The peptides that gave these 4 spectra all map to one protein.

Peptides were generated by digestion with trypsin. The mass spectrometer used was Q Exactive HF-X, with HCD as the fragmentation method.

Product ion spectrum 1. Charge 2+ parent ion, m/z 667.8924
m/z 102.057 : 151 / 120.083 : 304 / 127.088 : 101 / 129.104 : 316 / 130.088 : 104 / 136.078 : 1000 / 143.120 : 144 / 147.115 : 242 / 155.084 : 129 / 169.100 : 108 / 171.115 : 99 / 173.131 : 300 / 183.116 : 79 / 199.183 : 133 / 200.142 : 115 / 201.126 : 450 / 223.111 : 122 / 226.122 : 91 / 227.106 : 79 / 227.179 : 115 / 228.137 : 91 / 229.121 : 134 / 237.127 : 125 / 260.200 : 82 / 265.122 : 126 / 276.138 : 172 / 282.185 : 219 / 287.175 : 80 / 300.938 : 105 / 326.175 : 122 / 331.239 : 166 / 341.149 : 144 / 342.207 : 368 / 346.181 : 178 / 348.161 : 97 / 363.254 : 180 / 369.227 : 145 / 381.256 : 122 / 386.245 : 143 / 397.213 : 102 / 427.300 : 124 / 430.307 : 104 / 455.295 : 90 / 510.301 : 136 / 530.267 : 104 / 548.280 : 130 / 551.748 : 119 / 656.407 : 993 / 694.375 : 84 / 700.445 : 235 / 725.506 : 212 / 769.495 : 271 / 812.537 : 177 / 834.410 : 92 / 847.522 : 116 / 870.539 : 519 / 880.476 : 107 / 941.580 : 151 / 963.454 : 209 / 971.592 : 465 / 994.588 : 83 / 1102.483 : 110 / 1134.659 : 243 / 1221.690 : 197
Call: ISYTTLPEVALK
Conf.: 0.99
Other possibilities: -
Assigned peaks: immonium Y = 136.078, y6 = 656.407, y8 = 870.539, y9 = 971.592, b2 = 201.126, y1-H2O = 129.104, a2 = 173.131, y7 = 769.495, y10 = 1134.659, y1 = 147.115, y11 = 1221.690, b3-H2O = 346.181, y3 = 331.239, immonium E = 102.057, internal-VA-CO = 143.120, internal-PEVAL = 510.301, internal-EV = 229.121, b5-H2O = 548.280, internal-YT = 265.122, internal-YT-CO = 237.127, internal-PEV = 326.175, y4 = 430.307, y1-NH3 = 130.088, internal-PEVA = 397.213, internal-VA = 171.115, y2 = 260.200, b2-H2O = 183.116, internal-PE = 227.106
Apparently also in the isolation window: KYSQPTEEVESPLALALK, 3+, precursor 668.37. Ions: y7 = 725.506, y8 = 812.537, b7 = 834.410, y9 = 941.580, b8 = 963.454

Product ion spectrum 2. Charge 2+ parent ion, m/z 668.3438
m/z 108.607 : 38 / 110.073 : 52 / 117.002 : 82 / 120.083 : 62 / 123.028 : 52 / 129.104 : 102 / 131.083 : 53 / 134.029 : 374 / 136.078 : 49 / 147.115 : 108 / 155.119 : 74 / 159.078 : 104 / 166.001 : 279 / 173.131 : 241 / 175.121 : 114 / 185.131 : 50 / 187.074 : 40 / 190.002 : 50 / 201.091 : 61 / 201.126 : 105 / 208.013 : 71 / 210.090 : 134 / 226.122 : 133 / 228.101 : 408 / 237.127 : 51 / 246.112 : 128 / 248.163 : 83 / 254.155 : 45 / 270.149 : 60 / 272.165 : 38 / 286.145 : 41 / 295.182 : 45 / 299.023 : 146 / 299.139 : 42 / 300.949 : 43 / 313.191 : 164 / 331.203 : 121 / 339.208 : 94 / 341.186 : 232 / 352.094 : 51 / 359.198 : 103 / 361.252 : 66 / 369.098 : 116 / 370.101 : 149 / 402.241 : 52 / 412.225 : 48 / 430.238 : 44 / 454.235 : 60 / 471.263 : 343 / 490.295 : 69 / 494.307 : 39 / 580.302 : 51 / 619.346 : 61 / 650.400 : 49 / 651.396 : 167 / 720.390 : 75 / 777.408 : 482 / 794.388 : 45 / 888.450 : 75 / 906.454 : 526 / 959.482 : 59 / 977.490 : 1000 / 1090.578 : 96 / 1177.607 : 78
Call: ASSIAEGTEELTK
Conf.: 0.99
Other possibilities: -
Assigned peaks: y9 = 977.490, y8 = 906.454, y7 = 777.408, b3-H2O = 228.101, internal-SI-CO = 173.131, b4-H2O = 341.186, b3 = 246.112, a4 = 331.203, y1 = 147.115, internal-SI = 201.126, b2 = 159.078, b4 = 359.198, y1-H2O = 129.104, y10 = 1090.578, y2 = 248.163, y11 = 1177.607, y6 = 720.390, y8-H2O = 888.450, y4 = 490.295, y3 = 361.252, internal-AE = 201.091, y9-H2O = 959.482, a2 = 131.083, a5 = 402.241, y11-H2O++ = 580.302, internal-IA = 185.131, b5-H2O = 412.225, internal-SIA-H2O = 254.155, b5 = 430.238, internal-EG = 187.074, internal-SIA = 272.165

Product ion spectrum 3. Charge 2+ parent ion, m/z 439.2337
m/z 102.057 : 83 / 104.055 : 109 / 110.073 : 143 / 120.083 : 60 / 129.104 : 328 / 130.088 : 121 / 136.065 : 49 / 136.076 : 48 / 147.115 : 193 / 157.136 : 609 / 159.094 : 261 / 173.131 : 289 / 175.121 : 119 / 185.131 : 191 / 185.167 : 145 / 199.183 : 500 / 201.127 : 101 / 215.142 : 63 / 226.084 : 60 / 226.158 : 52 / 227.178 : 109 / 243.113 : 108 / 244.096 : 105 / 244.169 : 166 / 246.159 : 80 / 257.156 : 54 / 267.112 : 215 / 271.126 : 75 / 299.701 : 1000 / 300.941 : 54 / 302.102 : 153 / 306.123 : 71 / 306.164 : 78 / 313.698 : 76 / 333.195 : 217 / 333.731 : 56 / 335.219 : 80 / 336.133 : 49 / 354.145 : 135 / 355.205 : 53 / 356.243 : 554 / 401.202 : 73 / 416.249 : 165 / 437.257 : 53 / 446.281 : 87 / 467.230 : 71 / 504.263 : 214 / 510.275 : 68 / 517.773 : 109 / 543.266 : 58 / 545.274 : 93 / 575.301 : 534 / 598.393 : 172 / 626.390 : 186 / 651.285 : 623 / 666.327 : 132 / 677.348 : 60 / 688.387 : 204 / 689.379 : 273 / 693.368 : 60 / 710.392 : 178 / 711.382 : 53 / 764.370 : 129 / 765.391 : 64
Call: LLSEEMR
Conf.: 0.90
Other possibilities: -
Assigned peaks: y5 = 651.285, a2 = 199.183, y6 = 764.370, y1 = 175.121, b2 = 227.178, immonium M = 104.055, immonium E = 102.057, y2 = 306.164
Apparently also in the isolation window: MRKPIIAGNWK, 3+, precursor 438.60. Ions: y1 = 147.115, y2 = 333.195, b3 = 416.249, y4 = 504.263, y5 = 575.301, b5 = 626.390, y6 = 688.387

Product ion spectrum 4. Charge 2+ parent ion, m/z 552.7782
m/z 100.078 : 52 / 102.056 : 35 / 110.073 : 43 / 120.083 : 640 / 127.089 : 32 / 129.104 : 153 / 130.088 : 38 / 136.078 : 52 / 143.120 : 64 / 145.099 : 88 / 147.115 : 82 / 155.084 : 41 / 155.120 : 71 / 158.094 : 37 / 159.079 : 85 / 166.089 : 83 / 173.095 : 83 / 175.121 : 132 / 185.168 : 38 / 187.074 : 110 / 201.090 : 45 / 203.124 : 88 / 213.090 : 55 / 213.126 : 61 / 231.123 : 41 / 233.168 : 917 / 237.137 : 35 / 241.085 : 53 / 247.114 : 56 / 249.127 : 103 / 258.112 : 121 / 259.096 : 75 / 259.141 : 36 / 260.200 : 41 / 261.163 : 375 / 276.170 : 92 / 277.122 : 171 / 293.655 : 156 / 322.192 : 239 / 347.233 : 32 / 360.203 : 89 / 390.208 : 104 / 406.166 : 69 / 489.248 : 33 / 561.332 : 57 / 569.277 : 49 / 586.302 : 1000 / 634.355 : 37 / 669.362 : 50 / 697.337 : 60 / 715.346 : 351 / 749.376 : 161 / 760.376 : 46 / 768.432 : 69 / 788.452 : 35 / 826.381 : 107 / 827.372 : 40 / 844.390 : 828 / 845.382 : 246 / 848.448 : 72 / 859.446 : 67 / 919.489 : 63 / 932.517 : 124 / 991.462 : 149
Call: LFEEPENAR
Conf.: 0.99
Other possibilities: -
Assigned peaks: y5 = 586.302, a2 = 233.168, y7 = 844.390, immonium F = 120.083, b2 = 261.163, y6 = 715.346, internal-FE = 277.122, y5++ = 293.655, y8 = 991.462, y1 = 175.121, y7-H2O = 826.381, b3 = 390.208, internal-FE-CO = 249.127, y3 = 360.203, internal-EE = 259.096, internal-FEE = 406.166, y6-H2O = 697.337, internal-EE-H2O = 241.085, y5-NH3 = 569.277, y7-NH3 = 827.372, y1-NH3 = 158.094, immonium E = 102.056, y4 = 489.248

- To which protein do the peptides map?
  ATP-dependent helicase/nuclease subunit A (addA, A0AAW9JRN0, Carnobacterium maltaromaticum).

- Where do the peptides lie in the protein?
  ASSIAEGTEELTK (243-255), ISYTTLPEVALK (861-872), LLSEEMR (879-885), LFEEPENAR (1047-1055).

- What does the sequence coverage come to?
  41 of 1262 residues (3%).